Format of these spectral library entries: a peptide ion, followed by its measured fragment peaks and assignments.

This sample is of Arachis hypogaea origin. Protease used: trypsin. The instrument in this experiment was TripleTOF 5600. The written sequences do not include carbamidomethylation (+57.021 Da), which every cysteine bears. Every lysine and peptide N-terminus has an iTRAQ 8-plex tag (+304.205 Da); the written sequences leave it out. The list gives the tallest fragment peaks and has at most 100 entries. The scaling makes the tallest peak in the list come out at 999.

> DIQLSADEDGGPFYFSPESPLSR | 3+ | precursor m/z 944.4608
136.0725 365
136.0799 122
141.0969 167
147.1056 161
157.0979 144
175.1178 258 y1
183.1473 125
199.1083 129
201.1807 312
203.1832 137
217.1325 971
219.1920 228
227.1018 122
230.0753 159
245.1251 364 y2-17
255.0877 247
259.0914 121
262.1562 145 y2
274.1561 129
283.1435 214
298.1732 130
305.2133 175 intact tag
314.1404 160
322.2393 99
323.2225 115
331.1842 98
352.1983 100
369.2209 117
398.1755 113
404.2780 129
411.1906 106 internal-PESP
418.2998 121
420.2278 879
420.2466 567 b1
422.2433 107
433.2084 92
451.3214 243
455.2605 335 y4-17
456.1523 105
472.2820 304 y4
472.3002 358
496.2586 117
505.3395 171
533.3163 464 b2
533.3362 167
542.2891 159 y5-17
559.3020 160
559.3257 661 y5
633.3907 138 a3
661.3618 303
661.3898 999 b3
662.3452 91
688.3542 199 y6
746.4604 212
765.4492 94
768.3829 137 y7-17
774.4391 310
774.4652 411 b4
774.4918 320
785.3792 232
785.4001 938
785.4127 112 y7
785.4235 905
785.4501 286
842.4250 90
843.4685 98
854.4553 196
861.4750 106
861.5120 145 b5
862.4868 195
872.4255 820
872.4608 623 y8
872.4832 388
914.5062 113
914.5429 159 b6-18
932.5219 175 b6
933.5006 154
1019.4882 376
1019.5305 814 y9
1019.5624 200
1047.5405 190
1047.5743 311 b7
1047.6029 91
1176.5687 91
1176.6112 159 b8
1182.5790 578 y10
1182.6317 145
1183.5486 120
1292.6418 98
1329.6448 226 y11
1348.6348 248 b10
1387.6346 106
1387.6903 185 b11-18
1405.6316 114
1405.6865 579 b11
1406.6581 183
1406.7206 205
1407.6959 133
1427.7378 106
1888.0376 204
Reliability: 99%

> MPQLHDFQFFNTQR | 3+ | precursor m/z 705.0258
110.0697 551 imm. H
130.0653 147
136.0748 217
138.0352 136
143.0990 246
145.0973 99
145.1075 146
147.1084 122
158.0898 99 y1-17
159.0924 320
161.1112 89
163.1091 198
175.1177 325 y1
189.0887 108
201.1817 363
203.1837 113
219.1906 292
226.1211 151
253.0933 166
255.0891 99
259.0910 118
304.2268 89
305.2060 183
305.2177 165
323.2236 94
366.1769 79 internal-LHD
369.1923 71
369.2115 61
376.1943 108
376.2514 93
387.2087 56
391.1603 99 internal-DFQ
403.1770 66
408.2601 152 a1
418.2930 89
420.2384 108
431.1825 76
434.2628 127
436.2538 999 b1
451.3130 378
491.2780 71
502.2446 54
505.2437 79
518.2704 82 y4
522.2996 61
532.2803 61
550.3770 57
557.2523 55
564.3994 70
588.3928 51
601.3117 80
620.2816 89
633.3548 70
633.3865 52
637.3334 51
661.3547 287 b3
662.3472 61
665.3248 136 y5
665.3506 141
695.3730 51
722.3536 75
723.2687 71
729.4200 61
743.4165 52
743.9034 56
746.4548 56 a4
774.4399 99 b4
775.4237 65
812.4063 110 y6
822.4493 51
824.4424 61
828.2940 51
828.3218 98
830.4319 51
839.4083 67 y13^2
923.4483 94 y7-17
927.3914 81
940.4414 56
940.4724 131 y7
967.5489 98
1026.5441 141 b6
1045.5416 58
1087.5361 132 y8
1088.5150 84
1088.5699 95
1103.6058 50
1113.4752 75
1202.5219 94
1202.5591 222 y9
1243.6735 183
1280.6598 80
1301.6638 62 b8
1339.5963 52
1339.6211 56 y10
1341.6687 123
1356.7527 103
1440.7891 52
1685.8406 62
1951.9391 68
2112.1543 216
Reliability: 99%

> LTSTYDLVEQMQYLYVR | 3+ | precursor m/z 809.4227
136.0761 362 imm. Y
141.0640 182
145.0995 152
163.1047 123
175.1184 217 y1
201.1210 138
201.1808 342
211.1418 123
219.1897 290
221.1933 147
253.0785 383
255.0831 999
258.1088 159
288.1318 240
303.1920 80
305.2039 298
323.2254 108
325.2479 89
343.1595 129
358.1577 125
360.1519 108
386.1172 87
386.1317 116
390.2918 81
403.1550 376
403.1716 239
404.2791 132
418.2921 294 b1
420.2372 147
437.2509 236 y3
441.1428 159
443.1385 241
443.1534 175
451.3097 393
451.3228 334
451.3353 125
475.2677 87
489.1985 88
497.2626 102
507.2613 75
519.3437 131 b2
532.1979 417
532.2172 262
534.3075 95
541.3273 80
550.3236 101
556.2322 123
564.3893 211
564.4103 87
598.3895 246
606.3696 86 b3
628.3162 107
645.2842 152
645.3145 102
645.3717 413
645.3961 102
675.4266 88
693.4274 173
707.4121 93 b4
713.3910 314 y5
713.4160 284
744.4113 88
762.4607 83
812.4576 87
812.4798 145
812.4978 102
821.4983 77
824.4316 195 y6-17
841.4255 137
841.4537 130 y6
841.4803 166
905.5887 131
939.4850 82
941.5034 79
950.5517 145
972.4958 137 y7
975.5507 261
985.4904 94
985.5113 189 b6
985.5334 304
985.5633 87
986.4974 221
1063.5909 112
1063.6200 183
1088.5929 108
1098.5983 318 b7
1100.5320 86
1101.5764 173
1131.5555 175
1183.5477 97
1226.7151 110
1229.5934 123 y9
1229.6346 102
1230.6163 118
1233.7255 94
1301.6948 79
1328.6913 101
1365.7896 80
1600.9027 79
1616.8956 189
Reliability: 99%